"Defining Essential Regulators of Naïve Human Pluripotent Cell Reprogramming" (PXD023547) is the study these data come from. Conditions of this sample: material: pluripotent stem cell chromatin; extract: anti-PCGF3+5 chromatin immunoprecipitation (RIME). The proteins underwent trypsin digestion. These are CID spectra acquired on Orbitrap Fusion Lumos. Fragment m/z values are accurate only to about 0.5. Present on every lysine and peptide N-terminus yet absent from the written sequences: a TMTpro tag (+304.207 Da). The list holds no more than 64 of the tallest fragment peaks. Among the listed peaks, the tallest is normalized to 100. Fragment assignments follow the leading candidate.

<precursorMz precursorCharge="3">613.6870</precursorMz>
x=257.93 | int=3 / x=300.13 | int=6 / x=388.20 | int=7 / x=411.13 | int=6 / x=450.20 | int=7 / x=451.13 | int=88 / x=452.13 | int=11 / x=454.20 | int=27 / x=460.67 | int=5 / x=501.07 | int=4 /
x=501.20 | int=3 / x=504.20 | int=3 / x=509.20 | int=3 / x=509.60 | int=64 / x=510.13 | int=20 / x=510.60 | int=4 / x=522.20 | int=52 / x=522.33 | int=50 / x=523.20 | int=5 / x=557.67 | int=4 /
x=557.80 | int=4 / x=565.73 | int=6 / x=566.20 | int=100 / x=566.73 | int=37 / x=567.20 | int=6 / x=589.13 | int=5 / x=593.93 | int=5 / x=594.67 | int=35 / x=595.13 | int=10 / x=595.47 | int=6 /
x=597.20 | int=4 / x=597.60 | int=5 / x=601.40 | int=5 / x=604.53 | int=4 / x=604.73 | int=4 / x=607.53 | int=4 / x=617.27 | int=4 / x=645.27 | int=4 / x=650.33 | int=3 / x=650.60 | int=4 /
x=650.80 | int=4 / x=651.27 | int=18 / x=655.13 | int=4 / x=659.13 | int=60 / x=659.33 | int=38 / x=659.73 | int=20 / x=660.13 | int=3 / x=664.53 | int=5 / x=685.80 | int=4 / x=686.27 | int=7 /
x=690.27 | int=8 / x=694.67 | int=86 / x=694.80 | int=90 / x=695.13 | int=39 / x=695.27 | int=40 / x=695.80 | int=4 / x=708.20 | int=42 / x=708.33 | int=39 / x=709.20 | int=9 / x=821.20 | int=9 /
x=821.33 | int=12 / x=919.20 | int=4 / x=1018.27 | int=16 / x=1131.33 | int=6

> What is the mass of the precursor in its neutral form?
Taking the proton mass 1.00728 off the m/z and then multiplying by 3 gives 1838.039 Da.

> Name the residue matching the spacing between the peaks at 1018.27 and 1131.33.
Subtraction gives 113.06, which matches the residue mass of leucine or isoleucine (L/I) (113.08).

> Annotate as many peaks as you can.
451.13 [y1] | 522.20 [y2] | 651.27 [y3] | 708.20 [y4] | 821.33 [y5] | 411.13 [y5++] | 617.27 [b3] | 919.20 [b6] | 1018.27 [b7] | 509.60 [b7++] | 1131.33 [b8] | 566.20 [b8++] | 594.67 [b9++] | 659.13 [b10++] | 694.80 [b11++] | 504.20 [y2-H2O] | 690.27 [y4-H2O] | 589.13 [a3] | 452.13 [y1 isotope]

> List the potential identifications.
PSQSTNVLGEAK, high, 99%